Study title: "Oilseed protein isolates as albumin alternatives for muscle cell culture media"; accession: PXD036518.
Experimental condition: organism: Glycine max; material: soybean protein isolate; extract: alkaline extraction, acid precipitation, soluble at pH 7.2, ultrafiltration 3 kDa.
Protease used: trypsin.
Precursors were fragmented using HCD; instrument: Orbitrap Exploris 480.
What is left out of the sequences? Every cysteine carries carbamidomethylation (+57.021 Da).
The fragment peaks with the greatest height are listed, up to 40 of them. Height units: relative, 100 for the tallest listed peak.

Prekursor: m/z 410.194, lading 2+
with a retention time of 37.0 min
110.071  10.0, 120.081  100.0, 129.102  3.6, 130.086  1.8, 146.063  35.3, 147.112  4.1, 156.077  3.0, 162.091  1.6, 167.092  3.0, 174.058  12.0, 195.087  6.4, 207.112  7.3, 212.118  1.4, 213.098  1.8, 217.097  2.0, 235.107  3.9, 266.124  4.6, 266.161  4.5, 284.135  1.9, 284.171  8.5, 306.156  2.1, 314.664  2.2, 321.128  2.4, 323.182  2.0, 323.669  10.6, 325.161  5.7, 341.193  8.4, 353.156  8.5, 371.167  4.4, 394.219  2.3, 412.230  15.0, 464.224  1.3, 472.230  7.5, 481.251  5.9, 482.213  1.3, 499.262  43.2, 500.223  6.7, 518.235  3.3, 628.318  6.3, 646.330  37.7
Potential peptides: {"[Acetyl]-MFSAGHK": "99%"}
Modifications: acetylation on the N-terminus
Elemental formula: C36H54N10O10S
Matched intensity: 89%
Cleavages seen: 6 of 6
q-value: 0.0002
Measured neutral mass: 818.373 Da
Residues the ladder does not order: none
Peak labels: 120.08 imm(F); 499.26 y5; 646.33 y6; 146.06 a1; 412.23 y4; 174.06 b1; 323.67 y6++; 110.07 imm(H); 353.16 int. SAGH; 284.17 y2; 341.19 y3; 207.11 int. FS-CO; 195.09 int. GH; 628.32 y6-H2O; 481.25 y5-H2O; 266.12 int. AGH; 266.16 y2-H2O; 147.11 y1; 235.11 int. FS; 129.10 y1-H2O; 167.09 int. GH-CO; 321.13 b2; 394.22 y4-H2O; 314.66 y6-H2O++; 217.10 int. FS-H2O; 323.18 y3-H2O; 130.09 y1-NH3